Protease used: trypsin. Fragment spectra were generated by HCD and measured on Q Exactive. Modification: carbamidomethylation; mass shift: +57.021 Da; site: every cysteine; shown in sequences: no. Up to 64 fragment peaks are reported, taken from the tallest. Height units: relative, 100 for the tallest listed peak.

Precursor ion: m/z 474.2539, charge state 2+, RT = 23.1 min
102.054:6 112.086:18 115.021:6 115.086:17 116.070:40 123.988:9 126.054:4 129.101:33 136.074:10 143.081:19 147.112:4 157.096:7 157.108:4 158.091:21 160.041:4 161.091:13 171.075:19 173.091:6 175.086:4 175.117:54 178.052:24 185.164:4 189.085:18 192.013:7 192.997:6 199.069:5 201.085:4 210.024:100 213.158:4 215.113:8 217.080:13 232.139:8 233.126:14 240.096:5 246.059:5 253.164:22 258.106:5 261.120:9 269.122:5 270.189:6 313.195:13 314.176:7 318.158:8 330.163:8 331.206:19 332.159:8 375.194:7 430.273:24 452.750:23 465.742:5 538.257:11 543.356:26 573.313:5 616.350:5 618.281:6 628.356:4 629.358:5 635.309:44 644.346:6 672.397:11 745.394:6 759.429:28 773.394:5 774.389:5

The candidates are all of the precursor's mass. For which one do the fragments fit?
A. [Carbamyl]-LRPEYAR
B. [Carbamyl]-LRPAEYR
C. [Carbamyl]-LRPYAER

C

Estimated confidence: 85%
Fragment matches: 102.054 -> immonium E, 112.086 -> immonium R-NH3, 129.101 -> a1, 136.074 -> immonium Y, 157.096 -> b1, 157.108 -> y1-H2O, 158.091 -> y1-NH3, 175.117 -> y1, 261.120 -> y4-NH3++, 313.195 -> b2, 318.158 -> y5++, 332.159 -> int. PYA, 375.194 -> y3, 465.742 -> prec-NH3++, 538.257 -> y4, 573.313 -> b4, 616.350 -> a5, 618.281 -> y5-NH3, 635.309 -> y5, 644.346 -> b5, 745.394 -> a6, 773.394 -> b6, 774.389 -> y6-NH3